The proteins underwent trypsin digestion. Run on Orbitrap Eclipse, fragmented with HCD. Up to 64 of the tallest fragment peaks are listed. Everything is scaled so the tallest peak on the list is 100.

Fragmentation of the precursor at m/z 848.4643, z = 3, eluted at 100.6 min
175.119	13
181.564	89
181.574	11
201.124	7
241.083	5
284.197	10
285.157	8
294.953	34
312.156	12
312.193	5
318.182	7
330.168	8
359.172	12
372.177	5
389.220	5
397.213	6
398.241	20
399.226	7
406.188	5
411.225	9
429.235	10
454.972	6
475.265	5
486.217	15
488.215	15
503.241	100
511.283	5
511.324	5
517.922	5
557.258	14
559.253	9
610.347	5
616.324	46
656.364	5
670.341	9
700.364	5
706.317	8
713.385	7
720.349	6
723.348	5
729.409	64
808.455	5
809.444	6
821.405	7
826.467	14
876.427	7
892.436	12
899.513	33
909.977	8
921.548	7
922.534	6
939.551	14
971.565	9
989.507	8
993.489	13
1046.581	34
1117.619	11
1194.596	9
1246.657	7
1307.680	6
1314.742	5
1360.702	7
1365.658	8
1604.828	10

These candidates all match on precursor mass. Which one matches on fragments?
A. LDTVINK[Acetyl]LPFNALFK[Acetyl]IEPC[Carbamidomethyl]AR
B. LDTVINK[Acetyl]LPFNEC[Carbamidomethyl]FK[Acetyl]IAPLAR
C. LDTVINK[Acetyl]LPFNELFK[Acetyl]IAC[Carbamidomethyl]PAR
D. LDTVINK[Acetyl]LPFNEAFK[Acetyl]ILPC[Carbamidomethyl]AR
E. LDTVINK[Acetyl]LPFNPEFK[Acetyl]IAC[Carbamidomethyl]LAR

D, sequence LDTVINK[Acetyl]LPFNEAFK[Acetyl]ILPC[Carbamidomethyl]AR.

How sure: probable, 90%
Annotated peaks:
175.119,y1
201.124,a2
284.197,internal-K[Acetyl]L
285.157,internal-NK[Acetyl]
312.156,b3-H2O
318.182,internal-FK[Acetyl]
330.168,b3
359.172,internal-PFN
389.220,internal-AFK[Acetyl]
398.241,internal-INK[Acetyl]
406.188,y3
411.225,b4-H2O
429.235,b4
486.217,y4-NH3
488.215,internal-PFNE
503.241,y4
511.324,internal-INK[Acetyl]L
559.253,internal-PFNEA
616.324,y5
656.364,b6
706.317,internal-PFNEAF
729.409,y6
808.455,b7-H2O
809.444,b7-NH3
826.467,b7
899.513,y7
921.548,b8-H2O
922.534,b8-NH3
939.551,b8
1046.581,y8
1117.619,y9
1246.657,y10
1360.702,y11
1604.828,y13